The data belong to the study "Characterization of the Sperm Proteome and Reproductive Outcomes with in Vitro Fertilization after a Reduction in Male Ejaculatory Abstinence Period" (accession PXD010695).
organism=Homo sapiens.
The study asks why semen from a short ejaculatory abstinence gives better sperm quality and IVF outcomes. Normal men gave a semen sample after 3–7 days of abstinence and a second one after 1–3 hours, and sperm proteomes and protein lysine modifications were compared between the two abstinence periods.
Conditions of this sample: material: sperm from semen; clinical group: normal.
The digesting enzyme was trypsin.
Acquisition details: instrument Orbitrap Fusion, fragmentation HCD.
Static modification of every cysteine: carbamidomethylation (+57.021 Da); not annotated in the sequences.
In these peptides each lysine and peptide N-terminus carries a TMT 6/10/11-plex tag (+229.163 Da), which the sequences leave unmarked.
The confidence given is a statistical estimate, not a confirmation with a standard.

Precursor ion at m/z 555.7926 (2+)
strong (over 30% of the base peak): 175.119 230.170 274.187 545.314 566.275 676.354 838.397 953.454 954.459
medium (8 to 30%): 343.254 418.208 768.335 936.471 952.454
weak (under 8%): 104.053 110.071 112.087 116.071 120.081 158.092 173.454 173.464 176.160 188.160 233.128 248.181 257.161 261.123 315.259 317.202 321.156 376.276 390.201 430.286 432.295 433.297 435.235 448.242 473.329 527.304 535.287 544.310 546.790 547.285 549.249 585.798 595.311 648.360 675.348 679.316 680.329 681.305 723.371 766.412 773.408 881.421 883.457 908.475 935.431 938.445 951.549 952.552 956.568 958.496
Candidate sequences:
#1 LSDMPYR, 99%
Molecular formula: C46[13C]4H80N11[15N]O14S
Precursor error: -3.2 ppm
Backbone bonds with an ion: 6 of 6
Neutral mass: 1109.571 Da
Order not fixed by the main ion series: none
Identified fragments:
b3 545.314
y4 566.275
b4 676.354
y1 175.119
cleaved tag 230.170
y3-NH3 418.208
y6 768.335
b6 936.471
b1 343.254
y3 435.235
a6 908.475
a1 315.259
y1-NH3 158.092
b5 773.408
internal PY-CO 233.128
y4-NH3 549.249
precursor-NH3(2+) 547.285
precursor-H2O(2+) 546.790
y2-NH3 321.156
a4 648.360
M immonium 104.053
b2 430.286
internal PY 261.123
R-NH3 immonium 112.087
y5 681.305
b3-H2O 527.304